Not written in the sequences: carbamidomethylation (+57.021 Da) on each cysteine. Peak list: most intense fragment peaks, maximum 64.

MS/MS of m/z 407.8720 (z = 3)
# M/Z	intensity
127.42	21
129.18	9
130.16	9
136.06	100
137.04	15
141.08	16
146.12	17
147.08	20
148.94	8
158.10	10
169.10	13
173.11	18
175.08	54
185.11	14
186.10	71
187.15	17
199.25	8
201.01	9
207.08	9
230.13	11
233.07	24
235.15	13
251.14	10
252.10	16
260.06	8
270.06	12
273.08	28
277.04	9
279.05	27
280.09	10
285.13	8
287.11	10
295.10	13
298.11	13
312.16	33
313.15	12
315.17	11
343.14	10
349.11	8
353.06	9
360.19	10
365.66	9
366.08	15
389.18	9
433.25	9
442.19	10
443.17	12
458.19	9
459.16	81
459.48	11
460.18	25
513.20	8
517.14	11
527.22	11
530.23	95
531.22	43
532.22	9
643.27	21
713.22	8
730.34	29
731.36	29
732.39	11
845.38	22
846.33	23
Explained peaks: 175.08 (y1); 312.16 (y2); 459.16 (y3); 530.23 (y4); 643.27 (y5); 730.34 (y6); 365.66 (y6^2); 845.38 (y7); 295.10 (y2-NH3); 442.19 (y3-NH3); 513.20 (y4-NH3); 186.10 (a2); 349.11 (a3); 136.06 (Y immonium); 531.22 (y4+i)
Top hit: NVYDSLAFHR (prob. 0.99)
Modified residues: none | Matched intensity: 48% | Cleavages seen: 7 of 9 | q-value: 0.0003 | Protein match: peptidylprolyl isomerase (Tery_2705, Q111D0) | Organism: Trichodesmium erythraeum | Neutral mass: 1220.594 Da | Order not shown by the fragments: N1-Y3

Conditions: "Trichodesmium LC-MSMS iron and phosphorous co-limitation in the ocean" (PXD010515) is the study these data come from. Organism: Trichodesmium erythraeum IMS101. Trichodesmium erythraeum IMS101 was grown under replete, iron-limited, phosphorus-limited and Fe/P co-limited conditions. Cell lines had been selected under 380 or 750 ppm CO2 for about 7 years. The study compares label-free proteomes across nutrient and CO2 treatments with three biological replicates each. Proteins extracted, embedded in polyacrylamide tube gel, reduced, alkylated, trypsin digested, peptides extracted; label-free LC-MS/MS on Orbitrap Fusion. Sample details: strain: IMS101. Proteolysis was carried out with trypsin. Instrument used: Orbitrap Fusion. Fragments were measured at unit resolution, so match them within 0.5 m/z.